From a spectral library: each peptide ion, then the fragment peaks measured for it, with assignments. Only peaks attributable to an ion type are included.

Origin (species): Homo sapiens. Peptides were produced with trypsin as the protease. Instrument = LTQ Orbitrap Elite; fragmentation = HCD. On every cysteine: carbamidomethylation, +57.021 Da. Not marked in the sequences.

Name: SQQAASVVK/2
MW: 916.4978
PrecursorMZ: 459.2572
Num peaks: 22
129.103 26 y1-H2O+
130.087 19 y1-NH3+
147.113 45 y1+
188.103 10 a2+
198.088 10 b2-H2O+
199.072 26 b2-NH3+
200.103 9 internal QA
216.098 100 b2+
246.182 44 y2+
327.129 9 b3-NH3+
329.182 12 internal AASV
342.706 9 y7-H2O++
344.157 12 b3+
345.251 10 y3+
406.736 10 y8-H2O++
432.283 28 y4+
503.319 33 y5+
574.357 68 y6+
684.405 20 y7-H2O+
685.392 54 y7-NH3+
702.416 71 y7+
813.448 22 y8-NH3+
Certainty: 0.99